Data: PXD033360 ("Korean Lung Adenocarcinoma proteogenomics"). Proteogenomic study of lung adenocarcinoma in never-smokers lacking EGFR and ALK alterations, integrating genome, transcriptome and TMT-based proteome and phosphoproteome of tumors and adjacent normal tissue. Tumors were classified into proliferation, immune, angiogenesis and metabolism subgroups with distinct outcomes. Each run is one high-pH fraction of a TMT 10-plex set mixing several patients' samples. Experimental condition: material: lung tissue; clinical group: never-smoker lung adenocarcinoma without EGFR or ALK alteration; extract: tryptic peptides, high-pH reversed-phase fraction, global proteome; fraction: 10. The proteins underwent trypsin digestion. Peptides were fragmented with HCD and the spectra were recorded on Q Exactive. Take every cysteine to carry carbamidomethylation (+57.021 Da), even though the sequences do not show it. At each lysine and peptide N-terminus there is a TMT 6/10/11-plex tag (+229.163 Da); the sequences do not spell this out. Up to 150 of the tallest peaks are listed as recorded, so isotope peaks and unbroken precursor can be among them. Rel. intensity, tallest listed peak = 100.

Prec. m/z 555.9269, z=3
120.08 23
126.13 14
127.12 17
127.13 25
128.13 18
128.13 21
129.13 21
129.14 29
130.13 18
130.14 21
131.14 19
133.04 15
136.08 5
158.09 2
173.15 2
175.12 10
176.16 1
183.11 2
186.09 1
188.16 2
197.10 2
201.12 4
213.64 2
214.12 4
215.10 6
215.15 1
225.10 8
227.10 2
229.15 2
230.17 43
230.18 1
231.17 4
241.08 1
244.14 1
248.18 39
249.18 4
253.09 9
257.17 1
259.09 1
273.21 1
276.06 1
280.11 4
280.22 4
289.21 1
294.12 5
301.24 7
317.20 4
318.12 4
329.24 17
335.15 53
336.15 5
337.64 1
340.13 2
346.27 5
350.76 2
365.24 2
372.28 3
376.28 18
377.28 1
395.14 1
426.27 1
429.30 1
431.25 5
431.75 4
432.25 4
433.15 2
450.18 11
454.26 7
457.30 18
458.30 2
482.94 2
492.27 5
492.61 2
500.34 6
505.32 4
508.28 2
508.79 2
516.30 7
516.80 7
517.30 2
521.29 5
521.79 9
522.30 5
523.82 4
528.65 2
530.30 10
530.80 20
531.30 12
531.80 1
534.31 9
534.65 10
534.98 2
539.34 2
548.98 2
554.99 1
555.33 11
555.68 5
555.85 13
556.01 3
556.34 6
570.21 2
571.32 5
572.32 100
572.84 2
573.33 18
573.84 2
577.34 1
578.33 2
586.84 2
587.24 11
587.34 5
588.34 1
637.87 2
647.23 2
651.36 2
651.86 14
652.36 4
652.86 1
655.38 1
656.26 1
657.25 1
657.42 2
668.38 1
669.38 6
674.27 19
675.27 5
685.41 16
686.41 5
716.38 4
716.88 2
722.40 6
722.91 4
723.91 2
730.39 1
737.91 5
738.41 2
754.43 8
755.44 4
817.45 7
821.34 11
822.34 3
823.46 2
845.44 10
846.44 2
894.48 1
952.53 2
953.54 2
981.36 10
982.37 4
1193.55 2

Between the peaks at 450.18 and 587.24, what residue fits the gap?
The two peaks differ by 137.06; this matches histidine (H), residue mass 137.06.

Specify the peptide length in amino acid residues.
Number of residues: 11.

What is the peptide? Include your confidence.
{"VQDICFSHDCR": "almost certain, 99%"}

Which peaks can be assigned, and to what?
120.08 (immonium F), 126.13 (reporter), 127.12 (reporter), 127.13 (reporter), 128.13 (reporter), 128.13 (reporter), 129.13 (reporter), 129.14 (reporter), 130.13 (reporter), 130.14 (reporter), 131.14 (reporter), 133.04 (immonium C(cam)), 158.09 (y1-NH3), 175.12 (y1), 197.10 (int(SH-CO)), 225.10 (int(SH)), 230.17 (cleaved tag), 231.17 (cleaved tag isotope), 253.09 (int(HD)), 276.06 (int(DC)), 294.12 (y4++), 301.24 (a1), 318.12 (y2-NH3), 329.24 (b1), 335.15 (y2), 336.15 (y2 isotope), 337.64 (y5++), 340.13 (int(SHD)), 395.14 (int(CFS)), 429.30 (a2), 433.15 (y3-NH3), 450.18 (y3), 457.30 (b2), 458.30 (b2 isotope), 570.21 (y4-NH3), 572.32 (b3), 573.33 (b3 isotope), 587.24 (y4), 656.26 (y5-H2O), 657.25 (y5-NH3), 657.42 (a4), 668.38 (b4-NH3), 674.27 (y5), 675.27 (y5 isotope), 685.41 (b4), 686.41 (b4 isotope), 817.45 (a5), 821.34 (y6), 822.34 (y6 isotope), 845.44 (b5), 846.44 (b5 isotope), 981.36 (y7), 982.37 (y7 isotope)

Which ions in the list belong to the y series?
y1, y2, y3, y4, y5, y6 and y7.

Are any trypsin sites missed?
Count: 0.

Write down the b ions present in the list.
b1, b2, b3, b4 and b5.

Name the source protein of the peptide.
BCAS3 microtubule associated cell migration factor (BCAS3, Q9H6U6), residues 408 to 418.